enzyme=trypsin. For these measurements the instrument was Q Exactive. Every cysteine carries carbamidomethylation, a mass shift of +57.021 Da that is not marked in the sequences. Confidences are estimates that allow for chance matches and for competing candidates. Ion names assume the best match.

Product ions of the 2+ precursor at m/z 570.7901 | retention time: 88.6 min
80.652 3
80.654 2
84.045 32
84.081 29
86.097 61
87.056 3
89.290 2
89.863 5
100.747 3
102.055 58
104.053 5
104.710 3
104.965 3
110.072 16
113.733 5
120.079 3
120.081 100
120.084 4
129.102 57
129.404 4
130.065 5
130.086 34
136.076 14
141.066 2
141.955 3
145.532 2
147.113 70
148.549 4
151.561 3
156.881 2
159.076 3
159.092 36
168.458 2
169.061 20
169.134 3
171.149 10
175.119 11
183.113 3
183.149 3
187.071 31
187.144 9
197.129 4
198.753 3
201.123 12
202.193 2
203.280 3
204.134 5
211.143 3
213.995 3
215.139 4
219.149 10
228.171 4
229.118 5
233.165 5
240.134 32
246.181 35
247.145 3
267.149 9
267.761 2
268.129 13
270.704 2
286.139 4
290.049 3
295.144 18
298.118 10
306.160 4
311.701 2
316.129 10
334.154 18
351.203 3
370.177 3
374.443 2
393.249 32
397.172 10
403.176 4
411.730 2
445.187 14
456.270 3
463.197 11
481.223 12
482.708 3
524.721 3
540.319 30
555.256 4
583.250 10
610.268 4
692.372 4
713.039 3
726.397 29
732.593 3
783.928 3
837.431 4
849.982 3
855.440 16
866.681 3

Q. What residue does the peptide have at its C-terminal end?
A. Lysine [K].

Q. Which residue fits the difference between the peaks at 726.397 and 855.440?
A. The gap is 129.043, which matches glutamate (E), residue mass 129.043.

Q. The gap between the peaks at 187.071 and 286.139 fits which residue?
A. The spacing of 99.068 matches valine (V), whose residue mass is 99.068.

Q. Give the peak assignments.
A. y1 +K (147.113), y2 +V (246.181), y3 +F (393.249), y4 +F (540.319), y5 +W (726.397), y6 +E (855.440), b2 +EG (187.071), b3 +V (286.139), y1-H2O (129.102), y1-NH3 (130.086), y2-H2O (228.171), y6-H2O (837.431), b2-H2O (169.061), b3-H2O (268.129), b4-H2O (397.172), b5-H2O (583.250), a1 (102.055), a2 (159.076), internal-VE-CO (201.123), internal-FV-CO (219.149), internal-VE (229.118), internal-FV (247.145), internal-FF-CO (267.149), internal-FF (295.144), internal-EW-H2O (298.118), internal-WF-CO (306.160), internal-EW (316.129), internal-WF (334.154), internal-EWF-H2O (445.187), internal-EWF (463.197), internal-WFF (481.223), internal-EWFF (610.268), immonium E-H2O (84.045), immonium K-NH3 (84.081), immonium F (120.081), immonium W (159.092)

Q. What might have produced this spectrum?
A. EGVEWFFVK - 0.99

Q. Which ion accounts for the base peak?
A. m/z 120.081 is identified as immonium F, representing the immonium ion of phenylalanine.

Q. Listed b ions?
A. b2 and b3.